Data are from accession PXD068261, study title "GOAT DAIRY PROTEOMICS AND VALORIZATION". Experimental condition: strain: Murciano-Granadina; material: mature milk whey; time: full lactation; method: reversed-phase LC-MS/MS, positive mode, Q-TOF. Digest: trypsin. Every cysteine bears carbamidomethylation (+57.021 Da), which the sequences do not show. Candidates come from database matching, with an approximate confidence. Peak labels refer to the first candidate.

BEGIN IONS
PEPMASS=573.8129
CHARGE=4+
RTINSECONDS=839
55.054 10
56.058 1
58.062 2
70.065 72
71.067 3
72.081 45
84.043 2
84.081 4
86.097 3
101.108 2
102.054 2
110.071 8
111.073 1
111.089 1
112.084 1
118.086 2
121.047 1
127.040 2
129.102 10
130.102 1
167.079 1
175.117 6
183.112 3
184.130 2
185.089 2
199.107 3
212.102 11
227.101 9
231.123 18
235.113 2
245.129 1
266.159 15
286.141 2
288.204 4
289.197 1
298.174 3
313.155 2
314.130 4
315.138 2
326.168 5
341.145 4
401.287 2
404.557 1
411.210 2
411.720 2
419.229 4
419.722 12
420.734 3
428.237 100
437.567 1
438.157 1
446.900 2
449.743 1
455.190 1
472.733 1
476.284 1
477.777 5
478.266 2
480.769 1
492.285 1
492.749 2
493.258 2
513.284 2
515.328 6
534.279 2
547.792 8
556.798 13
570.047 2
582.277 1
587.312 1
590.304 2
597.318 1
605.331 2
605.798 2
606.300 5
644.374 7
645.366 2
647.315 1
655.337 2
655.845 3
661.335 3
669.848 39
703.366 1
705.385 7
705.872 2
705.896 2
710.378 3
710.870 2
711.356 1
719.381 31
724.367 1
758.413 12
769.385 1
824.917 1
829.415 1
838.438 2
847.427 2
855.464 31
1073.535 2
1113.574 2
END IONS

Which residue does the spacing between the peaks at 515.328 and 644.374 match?
For a gap of 129.046, the match is glutamate (E), with residue mass 129.043.

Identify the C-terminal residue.
Arginine, R.

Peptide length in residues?
20 amino acid residues.

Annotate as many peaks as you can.
y1 (175.117) | y2 (288.204) | y3 (401.287) | y4 (515.328) | y5 (644.374) | y6 (758.413) | y8 2+ (477.777) | b2 (266.159) | b7 (855.464) | b7 2+ (428.237) | b9 2+ (513.284) | b10 2+ (556.798) | b11 2+ (605.331) | b12 2+ (669.848) | b12 3+ (446.900) | b13 2+ (719.381) | b15 2+ (824.917) | b6-NH3 (710.378) | b7-NH3 (838.438) | b7-H2O 2+ (419.229) | b7-NH3 2+ (419.722) | b10-H2O 2+ (547.792) | b12-NH3 2+ (661.335) | b13-NH3 2+ (710.870) | a1 (101.108) | PE-CO internal (199.107) | PN internal (212.102) | PE internal (227.101) | LSP internal (298.174) | PEV internal (326.168) | PNE internal (341.145) | PNEN internal (455.190) | PINHQ internal (590.304) | imm. P (70.065) | imm. V (72.081) | imm. E-H2O (84.043) | imm. K-NH3 (84.081) | imm. L/I (86.097) | imm. E (102.054) | imm. H (110.071) | imm. P isotope (71.067)

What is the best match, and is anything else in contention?
KHPINHQGLSPEVPNENLLR, confident